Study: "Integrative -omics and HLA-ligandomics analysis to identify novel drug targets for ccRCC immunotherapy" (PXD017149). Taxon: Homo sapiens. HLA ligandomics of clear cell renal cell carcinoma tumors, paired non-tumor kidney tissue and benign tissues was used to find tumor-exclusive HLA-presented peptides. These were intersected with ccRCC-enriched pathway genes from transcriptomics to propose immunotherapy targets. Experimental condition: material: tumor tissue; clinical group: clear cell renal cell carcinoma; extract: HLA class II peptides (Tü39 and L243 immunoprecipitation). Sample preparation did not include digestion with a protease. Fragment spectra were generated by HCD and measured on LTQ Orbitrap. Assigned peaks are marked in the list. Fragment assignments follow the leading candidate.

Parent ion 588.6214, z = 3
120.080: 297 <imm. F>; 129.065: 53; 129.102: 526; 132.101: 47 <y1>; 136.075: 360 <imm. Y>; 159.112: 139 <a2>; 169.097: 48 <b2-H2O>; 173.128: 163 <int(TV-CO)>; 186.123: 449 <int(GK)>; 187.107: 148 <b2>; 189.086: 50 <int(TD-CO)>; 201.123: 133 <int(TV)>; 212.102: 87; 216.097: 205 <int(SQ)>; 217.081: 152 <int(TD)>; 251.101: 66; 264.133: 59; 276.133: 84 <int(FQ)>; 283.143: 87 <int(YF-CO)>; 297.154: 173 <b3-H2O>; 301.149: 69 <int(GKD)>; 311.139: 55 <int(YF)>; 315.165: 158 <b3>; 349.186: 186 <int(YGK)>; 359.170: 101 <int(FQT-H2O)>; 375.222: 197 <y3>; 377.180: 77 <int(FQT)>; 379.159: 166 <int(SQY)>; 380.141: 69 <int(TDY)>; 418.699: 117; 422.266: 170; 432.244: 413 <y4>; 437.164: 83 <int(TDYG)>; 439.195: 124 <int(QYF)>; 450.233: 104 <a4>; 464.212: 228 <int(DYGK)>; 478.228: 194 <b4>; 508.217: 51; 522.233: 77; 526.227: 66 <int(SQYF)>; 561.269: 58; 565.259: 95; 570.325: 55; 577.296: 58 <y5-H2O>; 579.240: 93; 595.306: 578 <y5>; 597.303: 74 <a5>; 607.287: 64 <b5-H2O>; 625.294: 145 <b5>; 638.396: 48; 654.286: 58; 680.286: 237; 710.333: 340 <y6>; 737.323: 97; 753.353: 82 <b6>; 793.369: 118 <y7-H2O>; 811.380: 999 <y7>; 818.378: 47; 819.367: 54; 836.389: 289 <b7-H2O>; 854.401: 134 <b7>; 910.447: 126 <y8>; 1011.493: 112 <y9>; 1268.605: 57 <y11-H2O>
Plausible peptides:
1) VSQYFQTVTDYGKDL 0.99
Mods: none; Calculated mass: 1762.8414 Da; Precursor error: +0.6 ppm; Intensity explained: 80%; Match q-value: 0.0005; Source protein: Apolipoprotein A-II (APOA2, P02652); Location: 34-48; Protein's organism: Homo sapiens; Neutral mass: 1762.842 Da